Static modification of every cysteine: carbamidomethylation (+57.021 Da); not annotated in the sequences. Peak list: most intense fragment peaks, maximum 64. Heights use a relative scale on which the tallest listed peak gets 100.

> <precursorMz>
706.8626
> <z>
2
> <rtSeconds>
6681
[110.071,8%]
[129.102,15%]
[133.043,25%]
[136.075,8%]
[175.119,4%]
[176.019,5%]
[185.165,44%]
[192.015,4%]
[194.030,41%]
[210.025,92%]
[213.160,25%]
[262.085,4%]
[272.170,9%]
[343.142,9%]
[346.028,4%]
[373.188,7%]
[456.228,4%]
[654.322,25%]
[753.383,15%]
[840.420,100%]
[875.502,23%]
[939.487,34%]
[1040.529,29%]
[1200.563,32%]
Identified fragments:
  840.420 y8
  185.165 a2
  939.487 y9
  1200.563 y11
  1040.529 y10
  133.043 imm. C(cam)
  654.322 y6
  213.160 b2
  753.383 y7
  272.170 y2
  373.188 b3
  175.119 y1
  456.228 b4-18
  262.085 int CT
What it could be:
#1 VICTVSVEN[Ammonia-loss]GVPR | favoured

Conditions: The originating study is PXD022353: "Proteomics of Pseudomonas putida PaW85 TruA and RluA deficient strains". The analysed material came from Pseudomonas putida KT2440. Experimental condition: strain: PaW85 (KT2440 isogenic); material: whole cells; genotype: wild type; medium: M9 glucose + casamino acids; time: mid-log phase. The protease used was trypsin. Which instrument? LTQ Orbitrap XL.